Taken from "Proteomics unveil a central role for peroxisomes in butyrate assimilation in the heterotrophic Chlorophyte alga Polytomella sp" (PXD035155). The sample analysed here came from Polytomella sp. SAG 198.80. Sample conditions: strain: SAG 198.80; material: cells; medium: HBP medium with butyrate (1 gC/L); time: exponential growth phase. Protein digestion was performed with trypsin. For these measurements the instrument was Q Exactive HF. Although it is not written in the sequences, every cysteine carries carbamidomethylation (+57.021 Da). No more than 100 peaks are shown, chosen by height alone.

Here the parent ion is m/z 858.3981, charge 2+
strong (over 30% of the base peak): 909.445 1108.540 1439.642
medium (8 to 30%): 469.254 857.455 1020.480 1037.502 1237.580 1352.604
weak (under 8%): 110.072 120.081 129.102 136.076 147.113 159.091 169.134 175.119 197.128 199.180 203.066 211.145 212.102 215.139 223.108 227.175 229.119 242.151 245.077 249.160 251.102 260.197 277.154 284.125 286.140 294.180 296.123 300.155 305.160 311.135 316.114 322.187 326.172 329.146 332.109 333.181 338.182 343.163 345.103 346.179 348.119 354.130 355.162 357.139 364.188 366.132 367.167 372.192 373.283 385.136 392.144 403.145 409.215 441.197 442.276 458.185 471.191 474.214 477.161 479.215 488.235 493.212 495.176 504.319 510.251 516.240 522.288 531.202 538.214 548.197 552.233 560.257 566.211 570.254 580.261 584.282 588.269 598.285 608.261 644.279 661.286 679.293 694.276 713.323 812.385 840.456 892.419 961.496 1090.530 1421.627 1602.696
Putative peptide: IYSDEAQPVEDFFR
Confidence: 99%
Elemental formula: C78H110N18O26
Calculated mass: 1714.7839 Da
Mass error: -1.3 ppm
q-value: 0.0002
Explained peaks:
- 175.119: y1
- 322.187: y2
- 469.254: y3
- 584.282: y4
- 713.323: y5
- 812.385: y6
- 909.445: y7
- 1037.502: y8
- 1108.540: y9
- 1237.580: y10
- 1352.604: y11
- 1439.642: y12
- 1602.696: y13
- 277.154: b2
- 364.188: b3
- 479.215: b4
- 608.261: b5
- 679.293: b6
- 305.160: y2-NH3
- 892.419: y7-NH3
- 1020.480: y8-NH3
- 510.251: y8-H2O++
- 1090.530: y9-H2O
- 1421.627: y12-H2O
- 346.179: b3-H2O
- 661.286: b6-H2O
- 249.160: a2
- 580.261: a5
- 169.134: int(PV-CO)
- 197.128: int(PV)
- 203.066: int(SD)
- 223.108: int(YS-CO)
- 229.119: int(VE)
- 245.077: int(DE)
- 251.102: int(YS)
- 311.135: int(EAQ-H2O)
- 316.114: int(DEA)
- 326.172: int(PVE)
- 329.146: int(EAQ)
- 332.109: int(SDE)
- 392.144: int(EDF)
- 403.145: int(SDEA)
- 441.197: int(PVED)
- 588.269: int(PVEDF)
- 120.081: imm(F)
- 136.076: imm(Y)